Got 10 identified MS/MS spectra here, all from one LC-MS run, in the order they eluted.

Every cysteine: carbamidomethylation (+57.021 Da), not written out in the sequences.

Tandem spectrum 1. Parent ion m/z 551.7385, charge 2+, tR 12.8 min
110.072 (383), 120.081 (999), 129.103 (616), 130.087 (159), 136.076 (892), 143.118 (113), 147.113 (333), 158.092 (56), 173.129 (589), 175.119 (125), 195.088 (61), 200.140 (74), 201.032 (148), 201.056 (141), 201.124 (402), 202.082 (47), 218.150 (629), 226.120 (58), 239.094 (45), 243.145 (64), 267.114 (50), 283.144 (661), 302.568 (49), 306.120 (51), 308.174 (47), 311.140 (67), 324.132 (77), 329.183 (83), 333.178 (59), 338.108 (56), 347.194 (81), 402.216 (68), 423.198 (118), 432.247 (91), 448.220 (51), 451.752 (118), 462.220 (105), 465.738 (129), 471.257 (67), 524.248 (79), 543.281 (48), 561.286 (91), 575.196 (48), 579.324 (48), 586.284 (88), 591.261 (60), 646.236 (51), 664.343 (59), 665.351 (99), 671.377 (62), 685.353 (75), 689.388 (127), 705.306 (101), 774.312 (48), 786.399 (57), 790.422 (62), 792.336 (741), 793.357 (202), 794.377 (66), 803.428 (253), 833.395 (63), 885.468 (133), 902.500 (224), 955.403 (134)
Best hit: FYSNEDEAK - near certain
Backbone bonds with an ion: 8 of 8 | Stretches of unproven order: none
Peak identities:
120.08 → F immonium
129.10 → y1-H2O+
130.09 → y1-NH3+
136.08 → Y immonium
147.11 → y1+
200.14 → y2-H2O+
201.12 → y2-NH3+
202.08 → internal SN
218.15 → y2+
283.14 → a2+
311.14 → b2+
329.18 → y3-H2O+
347.19 → y3+
462.22 → y4+
591.26 → y5+
705.31 → y6+
792.34 → y7+
955.40 → y8+
Apparently also in the isolation window: SLVNKEVDAK, charge 2, m/z 551.81; its peaks: y3+ 333.18, y4+ 432.25, y5+ 561.29, b6+ 671.38, y6+ 689.39, y7+ 803.43, b8+ 885.47, y8+ 902.50

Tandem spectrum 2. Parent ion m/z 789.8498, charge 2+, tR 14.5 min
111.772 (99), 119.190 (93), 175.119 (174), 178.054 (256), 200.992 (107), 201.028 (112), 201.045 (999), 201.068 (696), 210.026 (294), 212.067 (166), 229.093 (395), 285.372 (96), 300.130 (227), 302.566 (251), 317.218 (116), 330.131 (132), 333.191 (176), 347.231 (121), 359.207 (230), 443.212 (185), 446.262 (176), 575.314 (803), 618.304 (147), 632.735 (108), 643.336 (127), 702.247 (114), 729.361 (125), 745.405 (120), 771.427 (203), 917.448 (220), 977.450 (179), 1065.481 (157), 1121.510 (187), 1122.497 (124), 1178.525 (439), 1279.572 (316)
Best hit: NNATGGSGGGSTGMAPSR - very likely
Backbone bonds with an ion: 8 of 17 | Stretches of unproven order: G6-S7, G8-T12, G13-A15, P16-S17
Peak identities:
175.12 → y1+
212.07 → b2-NH3+
229.09 → b2+
300.13 → b3+
359.21 → y3+
618.30 → y6+
977.45 → y11+
1121.51 → y13+
1178.53 → y14+
1279.57 → y15+

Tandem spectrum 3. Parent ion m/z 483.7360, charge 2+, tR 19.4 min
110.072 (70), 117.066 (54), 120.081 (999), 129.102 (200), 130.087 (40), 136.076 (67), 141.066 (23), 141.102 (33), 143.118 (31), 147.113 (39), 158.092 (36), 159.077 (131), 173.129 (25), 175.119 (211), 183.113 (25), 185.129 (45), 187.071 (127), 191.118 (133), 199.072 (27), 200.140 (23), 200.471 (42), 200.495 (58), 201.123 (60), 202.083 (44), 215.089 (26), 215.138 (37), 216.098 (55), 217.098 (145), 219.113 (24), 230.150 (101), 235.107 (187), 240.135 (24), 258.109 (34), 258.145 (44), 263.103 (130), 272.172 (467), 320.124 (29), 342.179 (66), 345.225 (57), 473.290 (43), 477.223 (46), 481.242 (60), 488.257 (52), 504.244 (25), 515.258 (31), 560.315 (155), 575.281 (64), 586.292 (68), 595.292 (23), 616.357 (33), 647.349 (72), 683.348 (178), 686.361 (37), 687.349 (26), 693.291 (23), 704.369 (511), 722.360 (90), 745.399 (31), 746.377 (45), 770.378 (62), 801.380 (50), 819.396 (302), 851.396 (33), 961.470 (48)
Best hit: FDGSSQGIR - near certain
Backbone bonds with an ion: 6 of 8 | Stretches of unproven order: S5-Q6, G7-I8
Peak identities:
120.08 → F immonium
158.09 → y1-NH3+
175.12 → y1+
216.10 → internal SQ
235.11 → a2+
263.10 → b2+
320.12 → b3+
345.23 → y3+
560.32 → y5+
647.35 → y6+
686.36 → y7-H2O+
687.35 → y7-NH3+
704.37 → y7+
801.38 → y8-H2O+
819.40 → y8+

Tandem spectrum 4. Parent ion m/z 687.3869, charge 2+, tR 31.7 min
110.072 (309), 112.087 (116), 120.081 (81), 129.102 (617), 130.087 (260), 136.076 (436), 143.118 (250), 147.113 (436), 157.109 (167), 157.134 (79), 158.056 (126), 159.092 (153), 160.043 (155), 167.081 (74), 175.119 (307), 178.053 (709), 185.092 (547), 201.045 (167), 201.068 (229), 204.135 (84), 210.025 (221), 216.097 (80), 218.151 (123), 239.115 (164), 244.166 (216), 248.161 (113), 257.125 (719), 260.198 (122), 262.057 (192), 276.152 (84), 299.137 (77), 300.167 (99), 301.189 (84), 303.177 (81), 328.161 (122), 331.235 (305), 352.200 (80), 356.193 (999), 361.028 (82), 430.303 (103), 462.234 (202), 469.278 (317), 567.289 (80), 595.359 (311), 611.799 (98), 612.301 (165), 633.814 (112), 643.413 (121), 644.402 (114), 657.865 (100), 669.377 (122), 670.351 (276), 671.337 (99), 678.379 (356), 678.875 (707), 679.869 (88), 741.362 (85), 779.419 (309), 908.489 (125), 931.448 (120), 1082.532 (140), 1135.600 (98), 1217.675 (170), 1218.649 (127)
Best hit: RPLLDQQGPPPR - very likely
Backbone bonds with an ion: 4 of 11 | Stretches of unproven order: P2-D5, Q6-G8
Peak identities:
112.09 → R-NH3 immonium
157.11 → y1-H2O+
175.12 → y1+
352.20 → y3-NH3+
595.36 → b5+
678.38 → p-H2O++
678.88 → p-NH3++
779.42 → y7+
908.49 → b8+
1217.68 → y11+

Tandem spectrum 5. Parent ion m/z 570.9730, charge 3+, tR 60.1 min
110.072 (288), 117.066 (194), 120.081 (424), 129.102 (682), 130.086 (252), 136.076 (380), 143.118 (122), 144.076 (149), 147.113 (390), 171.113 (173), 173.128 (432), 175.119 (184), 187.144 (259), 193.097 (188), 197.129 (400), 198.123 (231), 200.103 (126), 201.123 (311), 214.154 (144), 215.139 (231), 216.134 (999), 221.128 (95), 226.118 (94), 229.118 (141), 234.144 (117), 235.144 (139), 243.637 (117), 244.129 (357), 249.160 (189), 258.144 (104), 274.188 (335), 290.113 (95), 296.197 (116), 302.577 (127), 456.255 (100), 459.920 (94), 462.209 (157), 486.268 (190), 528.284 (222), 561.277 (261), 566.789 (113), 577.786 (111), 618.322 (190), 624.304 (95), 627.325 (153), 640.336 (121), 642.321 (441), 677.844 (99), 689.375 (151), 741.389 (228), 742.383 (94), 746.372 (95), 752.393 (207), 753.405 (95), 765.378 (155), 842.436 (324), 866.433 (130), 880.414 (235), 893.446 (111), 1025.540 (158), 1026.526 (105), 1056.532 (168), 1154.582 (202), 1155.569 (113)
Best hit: QLAQTIDVTVGEHTAK - very likely
Backbone bonds with an ion: 7 of 15 | Stretches of unproven order: L2-I6, D7-V8, G11-E12, H13-A15
Peak identities:
110.07 → H immonium
129.10 → y1-H2O+
130.09 → y1-NH3+
147.11 → y1+
201.12 → y2-NH3+
214.15 → a2+
258.14 → internal TVG
456.26 → y4+
528.28 → y15+++
624.30 → y6-H2O+
627.33 → y12-NH3++
642.32 → y6+
741.39 → y7+
752.39 → b7-H2O+
842.44 → y8+
1056.53 → y10+

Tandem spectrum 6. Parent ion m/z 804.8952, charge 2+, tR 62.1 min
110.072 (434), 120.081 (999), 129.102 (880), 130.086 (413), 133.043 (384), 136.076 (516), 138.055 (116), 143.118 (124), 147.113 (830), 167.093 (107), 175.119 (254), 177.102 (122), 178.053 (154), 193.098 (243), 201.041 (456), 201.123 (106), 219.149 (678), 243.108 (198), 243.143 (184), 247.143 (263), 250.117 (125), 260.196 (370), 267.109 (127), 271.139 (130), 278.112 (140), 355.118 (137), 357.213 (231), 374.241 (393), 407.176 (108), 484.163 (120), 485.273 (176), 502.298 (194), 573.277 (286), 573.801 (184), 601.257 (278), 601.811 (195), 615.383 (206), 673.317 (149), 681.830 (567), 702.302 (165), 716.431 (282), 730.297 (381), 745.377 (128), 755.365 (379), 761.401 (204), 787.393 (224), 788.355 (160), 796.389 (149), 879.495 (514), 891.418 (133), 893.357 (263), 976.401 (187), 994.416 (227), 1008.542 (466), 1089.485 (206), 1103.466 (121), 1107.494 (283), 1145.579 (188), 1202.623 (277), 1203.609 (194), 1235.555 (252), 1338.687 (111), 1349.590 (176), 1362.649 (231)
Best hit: VFCGHEYTLQNLK - near certain
Backbone bonds with an ion: 12 of 12 | Stretches of unproven order: none
Peak identities:
110.07 → H immonium
120.08 → F immonium
129.10 → y1-H2O+
130.09 → y1-NH3+
133.04 → C(cam) immonium
136.08 → Y immonium
147.11 → y1+
219.15 → a2+
243.11 → internal QN
247.14 → b2+
260.20 → y2+
267.11 → internal HE
355.12 → internal CGH
357.21 → y3-NH3+
374.24 → y3+
407.18 → b3+
484.16 → internal CGHE
485.27 → y4-NH3+
502.30 → y4+
601.26 → b5+
601.81 → y10++
615.38 → y5+
673.32 → y11-NH3++
681.83 → y11++
702.30 → a6+
716.43 → y6+
730.30 → b6+
755.37 → y12++
796.39 → p-NH3++
879.50 → y7+
893.36 → b7+
976.40 → b8-H2O+
994.42 → b8+
1008.54 → y8+
1089.49 → b9-H2O+
1107.49 → b9+
1145.58 → y9+
1202.62 → y10+
1235.56 → b10+
1349.59 → b11+
1362.65 → y11+

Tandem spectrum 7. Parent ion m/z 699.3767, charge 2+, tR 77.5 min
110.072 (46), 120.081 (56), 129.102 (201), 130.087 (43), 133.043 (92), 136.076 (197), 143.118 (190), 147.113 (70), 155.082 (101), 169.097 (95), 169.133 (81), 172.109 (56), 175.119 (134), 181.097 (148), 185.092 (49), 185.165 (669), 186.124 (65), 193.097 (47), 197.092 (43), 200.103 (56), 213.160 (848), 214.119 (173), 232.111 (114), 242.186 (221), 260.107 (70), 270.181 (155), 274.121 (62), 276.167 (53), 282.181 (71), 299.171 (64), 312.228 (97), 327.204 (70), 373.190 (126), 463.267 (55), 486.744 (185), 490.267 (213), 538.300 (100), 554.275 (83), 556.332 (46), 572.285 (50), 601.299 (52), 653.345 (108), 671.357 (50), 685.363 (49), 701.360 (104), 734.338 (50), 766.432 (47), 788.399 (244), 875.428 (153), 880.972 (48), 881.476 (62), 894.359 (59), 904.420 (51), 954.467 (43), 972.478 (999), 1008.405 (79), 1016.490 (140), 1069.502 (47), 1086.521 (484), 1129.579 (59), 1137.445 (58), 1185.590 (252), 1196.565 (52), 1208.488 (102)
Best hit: VLVNPSSYYVTR - near certain
Backbone bonds with an ion: 9 of 11 | Stretches of unproven order: V1-L2, Y9-V10
Peak identities:
136.08 → Y immonium
175.12 → y1+
185.09 → internal PS
185.17 → a2+
186.12 → internal VN-CO
213.16 → b2+
214.12 → internal VN
276.17 → y2+
312.23 → b3+
327.20 → internal LVN
486.74 → y8++
538.30 → y4+
701.36 → y5+
788.40 → y6+
875.43 → y7+
954.47 → y8-H2O+
972.48 → y8+
1069.50 → y9-NH3+
1086.52 → y9+
1185.59 → y10+

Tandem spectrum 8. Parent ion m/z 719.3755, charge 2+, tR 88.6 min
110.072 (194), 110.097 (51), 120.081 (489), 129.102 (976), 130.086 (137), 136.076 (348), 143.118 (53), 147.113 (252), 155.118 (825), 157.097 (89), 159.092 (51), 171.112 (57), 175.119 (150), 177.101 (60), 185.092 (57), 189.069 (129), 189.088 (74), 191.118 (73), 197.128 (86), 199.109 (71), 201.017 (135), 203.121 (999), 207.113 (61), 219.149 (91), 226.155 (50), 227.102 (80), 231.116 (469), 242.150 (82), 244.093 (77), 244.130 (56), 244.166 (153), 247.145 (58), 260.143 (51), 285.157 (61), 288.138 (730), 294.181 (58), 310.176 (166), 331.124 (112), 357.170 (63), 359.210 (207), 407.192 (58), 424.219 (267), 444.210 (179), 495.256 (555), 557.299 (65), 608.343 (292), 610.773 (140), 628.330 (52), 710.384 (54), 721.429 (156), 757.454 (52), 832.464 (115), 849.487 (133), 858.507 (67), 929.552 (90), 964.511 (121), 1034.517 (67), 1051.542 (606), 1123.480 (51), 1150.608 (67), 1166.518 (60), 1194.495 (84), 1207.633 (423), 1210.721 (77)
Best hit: VMGVSDQLIANYK - near certain
Backbone bonds with an ion: 11 of 12 | Stretches of unproven order: V1-M2
Peak identities:
129.10 → y1-H2O+
130.09 → y1-NH3+
136.08 → Y immonium
147.11 → y1+
157.10 → internal GV
189.07 → internal MG
203.12 → a2+
231.12 → b2+
242.15 → internal QL
244.09 → internal DQ
244.13 → internal GVS
260.14 → a3+
288.14 → b3+
310.18 → y2+
331.12 → internal SDQ
407.19 → y3-NH3+
424.22 → y3+
444.21 → internal SDQL
495.26 → y4+
608.34 → y5+
721.43 → y6+
849.49 → y7+
964.51 → y8+
1034.52 → y9-NH3+
1051.54 → y9+
1150.61 → y10+
1207.63 → y11+

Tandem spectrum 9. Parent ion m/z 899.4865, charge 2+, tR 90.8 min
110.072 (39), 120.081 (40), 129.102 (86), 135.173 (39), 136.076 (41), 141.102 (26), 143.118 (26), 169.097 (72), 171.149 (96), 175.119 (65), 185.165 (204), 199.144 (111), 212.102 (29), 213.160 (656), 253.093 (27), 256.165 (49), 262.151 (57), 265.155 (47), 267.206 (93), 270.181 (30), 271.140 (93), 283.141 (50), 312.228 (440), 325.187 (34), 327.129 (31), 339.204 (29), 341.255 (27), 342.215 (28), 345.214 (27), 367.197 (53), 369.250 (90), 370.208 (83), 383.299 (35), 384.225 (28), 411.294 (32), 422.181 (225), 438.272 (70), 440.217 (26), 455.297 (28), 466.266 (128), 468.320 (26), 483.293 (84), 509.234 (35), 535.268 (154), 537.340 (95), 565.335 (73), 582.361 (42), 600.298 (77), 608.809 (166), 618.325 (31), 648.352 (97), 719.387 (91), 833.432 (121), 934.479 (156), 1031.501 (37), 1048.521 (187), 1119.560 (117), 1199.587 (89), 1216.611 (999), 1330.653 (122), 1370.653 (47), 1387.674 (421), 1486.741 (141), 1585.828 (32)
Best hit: VLVVGNPANTNALICSR - near certain
Backbone bonds with an ion: 15 of 16 | Stretches of unproven order: V1-L2
Peak identities:
141.10 → internal PA-CO
169.10 → internal PA
171.15 → internal VV-CO
175.12 → y1+
185.17 → a2+
199.14 → internal VV
212.10 → internal NP
213.16 → b2+
256.17 → internal VVG
262.15 → y2+
271.14 → internal VGN
283.14 → internal NPA
312.23 → b3+
369.25 → internal LVVG
370.21 → internal VVGN
383.30 → a4+
411.29 → b4+
422.18 → y3+
468.32 → b5+
535.27 → y4+
565.34 → b6-NH3+
582.36 → b6+
600.30 → y11-NH3++
608.81 → y11++
648.35 → y5+
719.39 → y6+
833.43 → y7+
934.48 → y8+
1031.50 → y9-NH3+
1048.52 → y9+
1119.56 → y10+
1199.59 → y11-NH3+
1216.61 → y11+
1330.65 → y12+
1370.65 → y13-NH3+
1387.67 → y13+
1486.74 → y14+

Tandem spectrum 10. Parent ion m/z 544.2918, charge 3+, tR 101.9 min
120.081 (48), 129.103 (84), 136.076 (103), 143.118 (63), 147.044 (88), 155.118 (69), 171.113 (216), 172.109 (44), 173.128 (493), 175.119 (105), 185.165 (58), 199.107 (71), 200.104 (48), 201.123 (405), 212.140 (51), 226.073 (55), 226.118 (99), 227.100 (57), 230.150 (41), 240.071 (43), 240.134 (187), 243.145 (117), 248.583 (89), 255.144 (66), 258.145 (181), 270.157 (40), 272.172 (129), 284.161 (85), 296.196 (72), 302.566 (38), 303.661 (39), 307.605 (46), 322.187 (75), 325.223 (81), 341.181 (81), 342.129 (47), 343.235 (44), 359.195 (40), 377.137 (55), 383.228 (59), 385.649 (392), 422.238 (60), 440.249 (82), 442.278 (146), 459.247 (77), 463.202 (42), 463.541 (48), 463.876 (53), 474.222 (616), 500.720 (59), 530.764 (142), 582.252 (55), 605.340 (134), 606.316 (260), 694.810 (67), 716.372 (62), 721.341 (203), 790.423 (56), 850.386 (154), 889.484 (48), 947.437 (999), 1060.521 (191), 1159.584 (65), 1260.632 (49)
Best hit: LGSITVLPEDFHFR - near certain
Backbone bonds with an ion: 12 of 13 | Stretches of unproven order: L1-G2
Peak identities:
120.08 → F immonium
143.12 → a2+
171.11 → b2+
173.13 → internal SI-CO
175.12 → y1+
201.12 → internal SI
230.15 → a3+
240.13 → b3-H2O+
258.15 → b3+
303.66 → y4++
322.19 → y2+
342.13 → internal PED
359.20 → internal GSIT
459.25 → y3+
474.22 → y7++
530.76 → y8++
606.32 → y4+
721.34 → y5+
850.39 → y6+
947.44 → y7+
1060.52 → y8+
1159.58 → y9+
1260.63 → y10+

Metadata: The sample comes from Tenebrio molitor. The study profiles the proteomes of adult yellow mealworm gonads to follow reproductive ageing. Ovaries and testes were taken from one eclosion cohort at 1, 20 and 50 days after eclosion: newly emerged adults, peak oviposition and post-peak. The sample: material: ovary; time: 1 days post-eclosion. The sample was digested using trypsin. Instrument: Q Exactive HF; fragmentation: HCD.